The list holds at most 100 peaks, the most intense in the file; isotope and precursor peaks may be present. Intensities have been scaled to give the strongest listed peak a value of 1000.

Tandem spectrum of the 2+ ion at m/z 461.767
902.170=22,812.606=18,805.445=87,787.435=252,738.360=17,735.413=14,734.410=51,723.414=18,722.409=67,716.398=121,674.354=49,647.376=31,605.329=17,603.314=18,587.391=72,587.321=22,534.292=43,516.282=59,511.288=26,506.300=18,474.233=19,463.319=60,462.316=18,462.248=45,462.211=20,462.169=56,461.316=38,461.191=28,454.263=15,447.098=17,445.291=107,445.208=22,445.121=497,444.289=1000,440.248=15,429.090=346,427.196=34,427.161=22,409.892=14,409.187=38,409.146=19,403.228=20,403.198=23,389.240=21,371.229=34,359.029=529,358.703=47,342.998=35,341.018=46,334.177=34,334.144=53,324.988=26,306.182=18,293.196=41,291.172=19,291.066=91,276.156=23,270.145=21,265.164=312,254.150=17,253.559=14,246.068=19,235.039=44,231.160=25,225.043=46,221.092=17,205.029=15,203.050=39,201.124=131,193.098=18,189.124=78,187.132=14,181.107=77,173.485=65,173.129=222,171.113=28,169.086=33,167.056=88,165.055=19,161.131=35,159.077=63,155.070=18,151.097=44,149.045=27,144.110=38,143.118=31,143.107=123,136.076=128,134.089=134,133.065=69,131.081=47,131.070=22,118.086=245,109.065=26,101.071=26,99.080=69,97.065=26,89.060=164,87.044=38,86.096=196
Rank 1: TVLGYISAV (confidence 0.99)
Mods: none; Matched intensity: 26%; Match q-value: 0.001; Protein's organism: Homo sapiens; Observed mass: 921.519 Da; Order not shown by the fragments: T1-V2, L3-G4
Matched peaks:
ion	m/z
b8-H2O	787.435
y1	118.086
a2	173.129
imm(L/I)	86.096
b2	201.124
imm(Y)	136.076
b7-H2O	716.398
b8	805.445
y2	189.124
y7	722.409
b5-H2O	516.282
b7	734.410
b5	534.292
LGY internal	334.177
b4	371.229
b6	647.376
y2-H2O	171.113
y3	276.156
y4	389.240
a5	506.300
y7 13C	723.414
b7 13C	735.413

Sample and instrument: The sample derives from Homo sapiens. Sample conditions: run type: fraction series; strain: SK-N-MC expressing HLA-A*02:01; material: cells; health: Ewing sarcoma; treatment: untreated; extract: HLA class I peptides (bb7.2 immunoprecipitation); fraction: 7. A protease was not used on the sample before the peptides were measured. Run on Orbitrap Fusion.